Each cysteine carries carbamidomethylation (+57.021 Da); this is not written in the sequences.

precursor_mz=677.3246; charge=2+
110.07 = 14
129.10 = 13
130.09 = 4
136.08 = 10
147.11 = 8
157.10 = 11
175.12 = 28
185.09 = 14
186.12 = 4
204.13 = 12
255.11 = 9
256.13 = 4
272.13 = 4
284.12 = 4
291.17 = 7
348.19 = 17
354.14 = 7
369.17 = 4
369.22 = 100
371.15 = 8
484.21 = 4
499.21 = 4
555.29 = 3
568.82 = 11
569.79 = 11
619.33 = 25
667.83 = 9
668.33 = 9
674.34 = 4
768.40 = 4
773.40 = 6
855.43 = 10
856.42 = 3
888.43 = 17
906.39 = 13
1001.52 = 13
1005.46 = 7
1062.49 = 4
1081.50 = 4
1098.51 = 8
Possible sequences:
  SPADQSNVADPPR (99%)
Formula: C55H88N18O22 | Theoretical neutral mass: 1352.6321 Da | Intensity explained: 44% | Bond coverage: 8 of 12 | Protein's organism: Frankia alni | Order not fixed by the main ion series: S1-P2, N7-V8, A9-D10
Peaks accounted for: a2 at 157.10, y1 at 175.12, b2 at 185.09, b3 at 256.13, int(PAD) at 284.12, y3 at 369.22, b4 at 371.15, b5 at 499.21, y5 at 555.29, y7 at 768.40, y8 at 855.43, y10 at 1098.51
Probably co-isolated: TDHLDVYQAHR (2+), giving b3 at 354.14, y5 at 674.34, y6 at 773.40, y7 at 888.43, y8 at 1001.52

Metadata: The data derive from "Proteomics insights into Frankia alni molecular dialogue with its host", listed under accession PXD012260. The sample under study is from Frankia alni ACN14a. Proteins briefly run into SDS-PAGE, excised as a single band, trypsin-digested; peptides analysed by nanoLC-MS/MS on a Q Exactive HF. Experimental condition: strain: ACN14a. The proteins had been digested by trypsin.